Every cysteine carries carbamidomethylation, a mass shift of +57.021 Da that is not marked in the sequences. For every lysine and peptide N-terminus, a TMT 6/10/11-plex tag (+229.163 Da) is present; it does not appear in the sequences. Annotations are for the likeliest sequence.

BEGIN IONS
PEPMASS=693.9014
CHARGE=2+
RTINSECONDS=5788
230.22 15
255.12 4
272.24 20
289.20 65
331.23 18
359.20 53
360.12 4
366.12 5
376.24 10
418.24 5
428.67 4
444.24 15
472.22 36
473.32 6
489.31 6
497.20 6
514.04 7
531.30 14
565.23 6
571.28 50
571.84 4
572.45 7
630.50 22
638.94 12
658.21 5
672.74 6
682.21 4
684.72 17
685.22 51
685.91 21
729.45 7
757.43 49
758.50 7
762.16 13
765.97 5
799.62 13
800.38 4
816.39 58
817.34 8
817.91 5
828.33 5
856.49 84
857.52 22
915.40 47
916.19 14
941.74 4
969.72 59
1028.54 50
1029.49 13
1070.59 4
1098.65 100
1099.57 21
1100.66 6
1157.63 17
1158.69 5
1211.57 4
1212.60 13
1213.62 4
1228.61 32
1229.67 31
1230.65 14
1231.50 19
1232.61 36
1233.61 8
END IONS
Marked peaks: [(289.20, "y2 +NR"), (418.24, "y3 +E"), (531.30, "y4 +L"), (630.50, "y5 +V"), (816.39, "y6 +W"), (915.40, "y7 +V"), (1028.54, "y8 +I"), (359.20, "b1 +E"), (472.22, "b2 +I"), (571.28, "b3 +V"), (757.43, "b4 +W"), (856.49, "b5 +V"), (969.72, "b6 +L"), (1098.65, "b7 +E"), (1212.60, "b8 +N"), (331.23, "a1"), (444.24, "a2"), (729.45, "a4"), (1070.59, "a7"), (685.22, "parent-H2O^2"), (360.12, "b1 isotope"), (473.32, "b2 isotope"), (758.50, "b4 isotope"), (817.34, "y6 isotope"), (857.52, "b5 isotope"), (1029.49, "y8 isotope"), (1099.57, "b7 isotope"), (1213.62, "b8 isotope")]
Assignment: EIVWVLENR
Reliability: almost certain, 99%
Other candidates: none in contention
Theoretical neutral mass: 1385.7870 Da | Precursor mass error: +0.9 ppm | Cleavages seen: 8 of 8 | From protein: Metallo-beta-lactamase domain-containing protein (PCC_0441, B1X4L1) | Residues: 515-523 | Precursor neutral mass: 1385.788 Da

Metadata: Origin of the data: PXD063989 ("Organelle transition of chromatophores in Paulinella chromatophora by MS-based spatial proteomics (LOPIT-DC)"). Species sampled: Paulinella chromatophora. The digesting enzyme was trypsin. Tandem mass spectra were obtained on Orbitrap Fusion Lumos by means of CID fragmentation. MS2 resolution: low (0.5 m/z tolerance).